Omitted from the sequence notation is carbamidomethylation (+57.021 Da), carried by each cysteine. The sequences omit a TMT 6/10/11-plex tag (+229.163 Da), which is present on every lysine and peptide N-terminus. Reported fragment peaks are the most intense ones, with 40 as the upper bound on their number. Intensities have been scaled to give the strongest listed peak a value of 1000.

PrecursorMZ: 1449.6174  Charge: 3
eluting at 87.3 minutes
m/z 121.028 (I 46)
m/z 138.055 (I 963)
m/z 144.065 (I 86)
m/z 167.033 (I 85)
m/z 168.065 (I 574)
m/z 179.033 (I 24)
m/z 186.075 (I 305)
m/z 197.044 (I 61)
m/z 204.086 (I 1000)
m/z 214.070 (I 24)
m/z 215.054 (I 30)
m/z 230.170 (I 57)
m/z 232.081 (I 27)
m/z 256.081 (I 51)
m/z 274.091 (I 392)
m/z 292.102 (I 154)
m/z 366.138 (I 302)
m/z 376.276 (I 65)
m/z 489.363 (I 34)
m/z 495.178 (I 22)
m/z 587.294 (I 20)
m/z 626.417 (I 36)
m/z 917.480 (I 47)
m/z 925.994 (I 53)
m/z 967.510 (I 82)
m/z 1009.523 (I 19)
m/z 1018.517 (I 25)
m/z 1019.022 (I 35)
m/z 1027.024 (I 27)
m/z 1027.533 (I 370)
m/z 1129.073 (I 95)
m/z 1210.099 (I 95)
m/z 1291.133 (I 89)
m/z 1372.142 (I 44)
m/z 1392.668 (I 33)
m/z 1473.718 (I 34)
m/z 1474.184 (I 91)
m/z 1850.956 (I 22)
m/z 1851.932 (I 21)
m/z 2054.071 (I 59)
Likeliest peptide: NENFN(HexNAc4Hex5NeuAc3)FTEHLK
Est. probability: 90%
Formula: C173[13C]8H282N26[15N]2O93; Error: -2.4 ppm; Protein: Haptoglobin (HP, Q2TBU0); Protein positions: 282-292; Organism: Bos taurus; Neutral mass: 4345.830 Da
Fragment ions: HexNAc fragment oxonium 138.06, HexNAc fragment oxonium 144.07, HexNAc-2H2O oxonium 168.07, HexNAc-H2O oxonium 186.08, HexNAc oxonium 204.09, cleaved tag 230.17, NeuAc-H2O oxonium 274.09, NeuAc oxonium 292.10, HexHexNAc oxonium 366.14, y1+ 376.28, y2+ 489.36, b3+ 587.29, y3+ 626.42, Y0++ 925.99, Y1++ 1027.53, Y2++ 1129.07, Y3++ 1210.10, Y4++ 1291.13, Y5++ 1372.14, Y0+ 1850.96, Y1+ 2054.07

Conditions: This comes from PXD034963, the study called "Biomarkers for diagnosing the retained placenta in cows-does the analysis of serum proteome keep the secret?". The sample under study is from Bos taurus. Sample details: material: serum; time: 12-24 h after calving; mixed groups: retained placenta and physiologic puerperium samples plus pooled internal standard. Proteolysis: trypsin. Instrument for these spectra: Q Exactive.